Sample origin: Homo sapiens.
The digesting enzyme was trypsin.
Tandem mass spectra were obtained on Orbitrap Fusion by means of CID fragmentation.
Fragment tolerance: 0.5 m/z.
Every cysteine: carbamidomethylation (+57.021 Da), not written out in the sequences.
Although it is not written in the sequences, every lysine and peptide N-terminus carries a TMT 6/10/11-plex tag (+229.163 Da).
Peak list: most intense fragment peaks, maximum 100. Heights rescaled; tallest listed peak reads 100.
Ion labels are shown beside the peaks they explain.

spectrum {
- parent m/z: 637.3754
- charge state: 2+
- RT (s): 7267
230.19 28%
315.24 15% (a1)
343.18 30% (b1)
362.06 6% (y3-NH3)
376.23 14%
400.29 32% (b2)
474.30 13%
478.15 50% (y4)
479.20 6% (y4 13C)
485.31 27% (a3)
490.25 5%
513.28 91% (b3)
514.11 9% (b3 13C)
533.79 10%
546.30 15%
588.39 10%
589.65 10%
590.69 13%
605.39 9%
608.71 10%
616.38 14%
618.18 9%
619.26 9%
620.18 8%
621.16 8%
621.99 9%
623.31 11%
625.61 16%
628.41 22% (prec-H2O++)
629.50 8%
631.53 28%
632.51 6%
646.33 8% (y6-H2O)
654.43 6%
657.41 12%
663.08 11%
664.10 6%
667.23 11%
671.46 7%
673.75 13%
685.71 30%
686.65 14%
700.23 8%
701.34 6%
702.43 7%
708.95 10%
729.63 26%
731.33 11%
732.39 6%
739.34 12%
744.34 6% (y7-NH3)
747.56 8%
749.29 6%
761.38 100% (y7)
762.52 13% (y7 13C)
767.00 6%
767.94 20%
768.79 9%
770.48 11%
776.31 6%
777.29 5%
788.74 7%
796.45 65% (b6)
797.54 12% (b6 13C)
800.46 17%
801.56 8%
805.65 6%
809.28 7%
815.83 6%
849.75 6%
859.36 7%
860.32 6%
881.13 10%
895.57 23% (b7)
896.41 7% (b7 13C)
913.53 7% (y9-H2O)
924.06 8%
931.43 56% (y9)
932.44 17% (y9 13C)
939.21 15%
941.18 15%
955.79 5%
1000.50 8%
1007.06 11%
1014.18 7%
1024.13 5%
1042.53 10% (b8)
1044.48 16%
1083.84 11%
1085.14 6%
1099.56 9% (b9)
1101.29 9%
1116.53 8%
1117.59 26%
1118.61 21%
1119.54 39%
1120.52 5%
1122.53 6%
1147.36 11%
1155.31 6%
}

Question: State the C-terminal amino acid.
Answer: Arginine [R].

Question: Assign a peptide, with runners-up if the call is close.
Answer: LGLPGEVFGR
Probability: 0.99
Alternatives: none in contention

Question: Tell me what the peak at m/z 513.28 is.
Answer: The peak at m/z 513.28 is assigned to b3, which represents the first 3 residues (LGL), charge 1+.

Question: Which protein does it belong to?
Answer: Zinc finger protein ZIC 2 (ZIC2, O95409), residues 181 to 190.

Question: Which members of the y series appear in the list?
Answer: y4, y7 and y9.